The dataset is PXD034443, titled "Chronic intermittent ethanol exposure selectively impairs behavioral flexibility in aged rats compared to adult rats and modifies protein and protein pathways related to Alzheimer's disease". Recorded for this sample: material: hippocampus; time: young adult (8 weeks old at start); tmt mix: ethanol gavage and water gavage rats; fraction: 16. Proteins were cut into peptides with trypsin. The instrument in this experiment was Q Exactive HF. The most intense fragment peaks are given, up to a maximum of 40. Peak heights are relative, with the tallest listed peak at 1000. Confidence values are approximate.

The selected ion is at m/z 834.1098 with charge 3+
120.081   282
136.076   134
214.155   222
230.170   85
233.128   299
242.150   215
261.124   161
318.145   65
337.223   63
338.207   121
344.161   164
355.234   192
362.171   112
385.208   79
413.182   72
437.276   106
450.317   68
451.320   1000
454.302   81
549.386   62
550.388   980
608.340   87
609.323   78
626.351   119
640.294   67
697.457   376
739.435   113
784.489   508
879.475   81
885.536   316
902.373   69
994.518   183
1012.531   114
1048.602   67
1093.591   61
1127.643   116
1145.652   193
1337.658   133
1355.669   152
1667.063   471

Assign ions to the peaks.
451.320: y1 | 550.388: y2 | 697.457: y3 | 784.489: y4 | 885.536: y5 | 1048.602: y6 | 1145.652: y7 | 242.150: b2 | 355.234: b3 | 454.302: b4 | 626.351: b6 | 739.435: b7 | 1012.531: b10 | 1355.669: b13 | 1127.643: y7-H2O | 337.223: b3-H2O | 338.207: b3-NH3 | 437.276: b4-NH3 | 608.340: b6-H2O | 609.323: b6-NH3 | 994.518: b10-H2O | 1093.591: b11-H2O | 1337.658: b13-H2O | 214.155: a2 | 233.128: internal-PY-CO | 261.124: internal-PY | 344.161: internal-PYT-H2O | 362.171: internal-PYT | 385.208: internal-LVGD | 120.081: F immonium | 136.076: Y immonium

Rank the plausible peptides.
QILVGDIGDTVEDPYTSFVK(tmtpro)
Certainty: high, 99%

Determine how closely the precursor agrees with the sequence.
The computed m/z is 834.1096; the error is therefore +0.3 ppm.

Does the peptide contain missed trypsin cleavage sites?
No, none.

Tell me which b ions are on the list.
b2, b3, b4, b6, b7, b10 and b13.

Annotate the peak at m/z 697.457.
Ion: y3. m/z: 697.457. Corresponds to the last 3 residues (FVK), charge 1+.